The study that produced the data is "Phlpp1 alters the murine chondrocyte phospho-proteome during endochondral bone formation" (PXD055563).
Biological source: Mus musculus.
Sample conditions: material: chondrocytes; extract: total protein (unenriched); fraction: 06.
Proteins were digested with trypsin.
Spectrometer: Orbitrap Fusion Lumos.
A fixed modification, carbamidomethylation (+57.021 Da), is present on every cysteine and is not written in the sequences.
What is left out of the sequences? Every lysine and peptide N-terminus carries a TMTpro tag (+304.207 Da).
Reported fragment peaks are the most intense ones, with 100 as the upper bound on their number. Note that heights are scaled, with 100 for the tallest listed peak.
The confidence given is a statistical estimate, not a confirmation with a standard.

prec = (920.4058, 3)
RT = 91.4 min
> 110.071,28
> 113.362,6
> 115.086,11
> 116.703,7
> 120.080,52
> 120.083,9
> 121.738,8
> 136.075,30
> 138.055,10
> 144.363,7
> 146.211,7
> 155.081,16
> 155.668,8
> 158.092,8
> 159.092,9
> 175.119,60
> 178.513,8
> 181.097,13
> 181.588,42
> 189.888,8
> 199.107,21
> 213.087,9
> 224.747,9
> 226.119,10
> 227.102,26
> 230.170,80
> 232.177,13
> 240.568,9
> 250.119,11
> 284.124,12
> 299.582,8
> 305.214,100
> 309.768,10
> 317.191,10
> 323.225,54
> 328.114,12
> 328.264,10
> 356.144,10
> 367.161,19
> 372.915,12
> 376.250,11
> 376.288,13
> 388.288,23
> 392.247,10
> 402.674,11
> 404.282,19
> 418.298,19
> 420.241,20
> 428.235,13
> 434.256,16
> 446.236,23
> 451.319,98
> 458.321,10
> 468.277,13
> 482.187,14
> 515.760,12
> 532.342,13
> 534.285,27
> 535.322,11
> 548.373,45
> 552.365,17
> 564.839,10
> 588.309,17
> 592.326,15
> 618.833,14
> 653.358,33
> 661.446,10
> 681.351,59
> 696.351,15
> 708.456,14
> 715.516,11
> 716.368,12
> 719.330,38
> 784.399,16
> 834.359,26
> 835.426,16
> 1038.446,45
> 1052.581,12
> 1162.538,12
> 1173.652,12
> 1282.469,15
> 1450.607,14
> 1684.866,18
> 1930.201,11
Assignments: 175.119 y1 +R, 317.191 y3 +AA, 446.236 y4 +E, 719.330 y7 +ASD, 834.359 y8 +D, 1038.446 y10 +GF, 1450.607 y14, 420.241 b1 +D, 534.285 b2 +N, 681.351 b3 +F, 835.426 b5 +PG, 1162.538 b8 +PDD, 158.092 y1-NH3, 392.247 a1, 653.358 a3, 284.124 internal-GPE, 328.114 internal-PDD, 356.144 internal-PEE, 367.161 internal-PGPD, 482.187 internal-PGPDD, 120.080 immonium F, 305.214 tag ion
Likeliest peptide: DNFPGPDDFGPEEGFDASDEAAR
Posterior probability: 99%
Other contenders: none in contention
Elemental formula: C113[13C]7H168N28[15N]2O45 | Calculated mass: 2758.1955 Da | Mass error: +0.0 ppm | Neutral mass: 2758.196 Da